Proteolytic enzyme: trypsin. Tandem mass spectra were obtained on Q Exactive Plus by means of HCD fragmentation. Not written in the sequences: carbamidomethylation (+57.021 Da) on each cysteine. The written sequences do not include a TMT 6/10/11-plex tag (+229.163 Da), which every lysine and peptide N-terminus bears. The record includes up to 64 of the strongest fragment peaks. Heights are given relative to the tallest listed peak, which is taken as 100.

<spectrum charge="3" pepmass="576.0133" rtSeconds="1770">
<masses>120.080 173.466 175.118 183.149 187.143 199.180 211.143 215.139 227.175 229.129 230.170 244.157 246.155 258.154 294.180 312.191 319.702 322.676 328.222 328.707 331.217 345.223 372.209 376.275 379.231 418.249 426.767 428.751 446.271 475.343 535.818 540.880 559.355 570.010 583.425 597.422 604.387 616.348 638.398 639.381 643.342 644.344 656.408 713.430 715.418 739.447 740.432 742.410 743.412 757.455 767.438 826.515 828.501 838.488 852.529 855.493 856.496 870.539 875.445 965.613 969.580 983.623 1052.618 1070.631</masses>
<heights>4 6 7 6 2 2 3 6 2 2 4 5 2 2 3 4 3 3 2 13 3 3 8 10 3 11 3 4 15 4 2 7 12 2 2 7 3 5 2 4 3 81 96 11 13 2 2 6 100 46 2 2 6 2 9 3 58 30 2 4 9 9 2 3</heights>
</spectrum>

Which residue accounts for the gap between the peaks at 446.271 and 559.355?
The peaks are 113.084 apart, matching leucine or isoleucine (L/I) with residue mass 113.084.

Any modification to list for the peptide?
No, there is none to report.

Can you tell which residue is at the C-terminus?
It is arginine (R).

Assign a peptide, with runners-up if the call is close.
TSPEVLLTPLTVAR
Assignment confidence: confident, 99%

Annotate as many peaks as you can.
| m/z | ion |
|---|---|
| 175.118 | y(1)+ |
| 183.149 | int(PL-CO) |
| 187.143 | int(LT-CO) |
| 199.180 | int(LL-CO) |
| 211.143 | int(PL) |
| 215.139 | int(LT) |
| 227.175 | int(LL) |
| 229.129 | y(2)-NH3+ |
| 230.170 | tag ion |
| 246.155 | y(2)+ |
| 294.180 | int(LTP-H2O) |
| 312.191 | int(LTP) |
| 319.702 | y(6)-H2O++ |
| 328.222 | int(LLT) |
| 328.707 | y(6)++ |
| 331.217 | b(1)+ |
| 345.223 | y(3)+ |
| 379.231 | y(7)++ |
| 418.249 | b(2)+ |
| 426.767 | y(8)-H2O++ |
| 446.271 | y(4)+ |
| 559.355 | y(5)+ |
| 570.010 | precursor-H2O+++ |
| 616.348 | a(4)+ |
| 638.398 | y(6)-H2O+ |
| 639.381 | y(6)-NH3+ |
| 644.344 | b(4)+ |
| 656.408 | y(6)+ |
| 715.418 | a(5)+ |
| 739.447 | y(7)-H2O+ |
| 740.432 | y(7)-NH3+ |
| 743.412 | b(5)+ |
| 757.455 | y(7)+ |
| 828.501 | a(6)+ |
| 838.488 | b(6)-H2O+ |
| 852.529 | y(8)-H2O+ |
| 856.496 | b(6)+ |
| 870.539 | y(8)+ |
| 965.613 | y(9)-H2O+ |
| 969.580 | b(7)+ |
| 983.623 | y(9)+ |
| 1052.618 | b(8)-H2O+ |
| 1070.631 | b(8)+ |

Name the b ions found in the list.
b1, b2, b4, b5, b6, b7 and b8.